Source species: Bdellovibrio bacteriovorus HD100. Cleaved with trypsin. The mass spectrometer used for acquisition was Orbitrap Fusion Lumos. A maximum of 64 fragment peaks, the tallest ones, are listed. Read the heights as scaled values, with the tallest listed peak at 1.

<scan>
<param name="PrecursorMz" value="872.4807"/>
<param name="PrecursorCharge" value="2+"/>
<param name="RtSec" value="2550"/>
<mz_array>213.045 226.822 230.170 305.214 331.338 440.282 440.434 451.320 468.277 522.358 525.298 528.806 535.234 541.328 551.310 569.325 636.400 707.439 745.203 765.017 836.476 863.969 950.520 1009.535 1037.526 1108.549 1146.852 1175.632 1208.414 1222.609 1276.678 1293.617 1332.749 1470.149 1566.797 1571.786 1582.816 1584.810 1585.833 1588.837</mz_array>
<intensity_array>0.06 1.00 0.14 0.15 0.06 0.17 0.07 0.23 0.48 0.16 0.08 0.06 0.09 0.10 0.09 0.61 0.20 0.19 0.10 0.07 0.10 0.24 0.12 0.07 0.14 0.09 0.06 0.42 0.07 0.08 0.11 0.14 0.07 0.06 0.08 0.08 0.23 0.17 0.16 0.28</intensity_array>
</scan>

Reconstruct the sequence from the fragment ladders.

In neutral form, the 2+ precursor at m/z 872.4807 has a mass of 1742.947 Da.

In the y series, reading runs from the C-terminus and begins at water plus a proton (19.018):
y1 451.320: +432.302 = K(+304.21)
y2 522.358: +71.038 = A
y3 636.400: +114.042 = N
y4 707.439: +71.039 = A
y5 836.476: +129.037 = E
y6 950.520: +114.044 = N
y8 1175.632: +225.112 = a gap, perhaps P + Q
y9 1276.678: +101.046 = T
Intact peptide (MH+) less the final y ion: 467.28 = Y with the terminal +304.21

In the b series, reading runs from the N-terminus and begins at a proton (1.007):
b1 468.277: +467.270 = Y with the terminal +304.21
b2 569.325: +101.048 = T
b(n) 1037.526: +468.201 = a gap (residues unknown)
b(n) 1108.549: +71.023 = A
b(n) 1222.609: +114.060 = N
Subtracting water and the last b ion from MH+: 503.33 = a gap, perhaps A + K(+304.21)

Together the steps give (+304.21)-YT[225.112 Da]NEANAK(+304.21), with each open stretch written as its mass.

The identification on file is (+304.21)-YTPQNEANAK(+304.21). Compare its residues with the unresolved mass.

Gap 225.112 -> PQ (225.111)
Calculated mass 1742.945 Da; observed 1742.947 Da.

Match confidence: confident, 99%
Interpreted peaks: 451.320 [y1], 522.358 [y2], 636.400 [y3], 707.439 [y4], 836.476 [y5], 950.520 [y6], 1175.632 [y8], 1276.678 [y9], 468.277 [b1], 569.325 [b2], 1037.526 [b6], 1108.549 [b7], 1222.609 [b8], 551.310 [b2-H2O], 440.282 [a1], 541.328 [a2], 863.969 [prec-NH3++], 305.214 [whole tag]